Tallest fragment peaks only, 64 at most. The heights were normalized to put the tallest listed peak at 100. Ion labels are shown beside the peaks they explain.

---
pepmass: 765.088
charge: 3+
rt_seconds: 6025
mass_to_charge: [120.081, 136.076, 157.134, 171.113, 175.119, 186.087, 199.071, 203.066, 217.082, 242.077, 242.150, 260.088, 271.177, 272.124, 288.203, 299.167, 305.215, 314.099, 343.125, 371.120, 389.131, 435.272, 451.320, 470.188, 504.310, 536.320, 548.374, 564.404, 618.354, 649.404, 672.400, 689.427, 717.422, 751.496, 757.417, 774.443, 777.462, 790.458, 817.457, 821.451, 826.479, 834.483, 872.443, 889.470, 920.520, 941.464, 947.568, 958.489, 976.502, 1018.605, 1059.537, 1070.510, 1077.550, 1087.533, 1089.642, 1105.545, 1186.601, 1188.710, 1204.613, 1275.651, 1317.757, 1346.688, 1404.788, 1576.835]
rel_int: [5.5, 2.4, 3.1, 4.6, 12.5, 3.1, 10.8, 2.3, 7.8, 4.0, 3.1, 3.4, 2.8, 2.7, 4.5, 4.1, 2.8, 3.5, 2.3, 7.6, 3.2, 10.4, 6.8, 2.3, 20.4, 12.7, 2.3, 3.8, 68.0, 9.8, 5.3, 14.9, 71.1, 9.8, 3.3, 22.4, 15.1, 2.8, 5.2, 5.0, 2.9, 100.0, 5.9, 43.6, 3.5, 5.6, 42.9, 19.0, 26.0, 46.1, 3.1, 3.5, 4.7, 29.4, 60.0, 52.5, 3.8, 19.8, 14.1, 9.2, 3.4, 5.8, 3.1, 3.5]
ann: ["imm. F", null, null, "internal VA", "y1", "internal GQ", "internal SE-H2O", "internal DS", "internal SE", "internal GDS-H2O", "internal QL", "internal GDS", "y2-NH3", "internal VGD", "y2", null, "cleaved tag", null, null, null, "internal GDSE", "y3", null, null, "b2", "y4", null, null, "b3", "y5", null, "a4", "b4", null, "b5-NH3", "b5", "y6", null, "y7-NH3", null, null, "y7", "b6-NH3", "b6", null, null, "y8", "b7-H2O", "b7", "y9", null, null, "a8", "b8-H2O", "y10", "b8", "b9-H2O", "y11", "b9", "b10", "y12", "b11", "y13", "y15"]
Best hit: [+304.2071]-AQNVGDSEVAAIGQLTFLR [99%]
Modifications: a TMTpro tag on the N-terminus
Chemical formula: C94[13C]7H166N26[15N]2O32
Calculated monoisotopic mass: 2292.2398 Da
Matched intensity: 91%
Backbone bonds with an ion: 17 of 18
Neutral mass: 2292.242 Da
Order taken from the database: A1-Q2

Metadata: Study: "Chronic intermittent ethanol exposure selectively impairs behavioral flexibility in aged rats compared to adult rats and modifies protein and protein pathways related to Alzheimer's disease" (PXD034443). This one is from Rattus norvegicus. Experimental condition: material: hippocampus; time: young adult (8 weeks old at start); tmt mix: ethanol gavage and water gavage rats; fraction: 3. Peptides were produced with trypsin as the protease. MS used: Q Exactive HF.